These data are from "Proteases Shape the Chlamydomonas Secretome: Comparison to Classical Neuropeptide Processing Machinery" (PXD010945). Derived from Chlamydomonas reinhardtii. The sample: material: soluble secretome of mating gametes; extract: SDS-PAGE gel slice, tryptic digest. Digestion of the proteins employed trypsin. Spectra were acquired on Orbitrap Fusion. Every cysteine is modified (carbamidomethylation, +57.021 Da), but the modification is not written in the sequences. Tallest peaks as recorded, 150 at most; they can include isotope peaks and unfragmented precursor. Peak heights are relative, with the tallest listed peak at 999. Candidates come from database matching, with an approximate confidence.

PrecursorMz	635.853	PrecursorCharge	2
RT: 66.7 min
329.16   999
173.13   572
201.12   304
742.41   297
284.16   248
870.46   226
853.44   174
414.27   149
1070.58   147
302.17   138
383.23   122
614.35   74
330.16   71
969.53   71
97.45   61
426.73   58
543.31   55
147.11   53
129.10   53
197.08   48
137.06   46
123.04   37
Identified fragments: 129.10: y1-H2O+, 147.11: y1+, 173.13: a2+, 201.12: b2+, 284.16: b3-H2O+, 302.17: b3+, 383.23: b4-H2O+, 414.27: y4+, 426.73: y9-H2O++, 543.31: y5+, 614.35: y6+, 742.41: y8+, 853.44: y9-NH3+, 870.46: y9+, 969.53: y10+, 1070.58: y11+
Rank 1: SLTVQGAAEGPLK
Certainty: 99%
Mods: none
Molecular formula: C55H95N15O19
Monoisotopic mass: 1269.6929 Da
Share of listed intensity explained: 68%
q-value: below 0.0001
Protein's organism: Chlamydomonas reinhardtii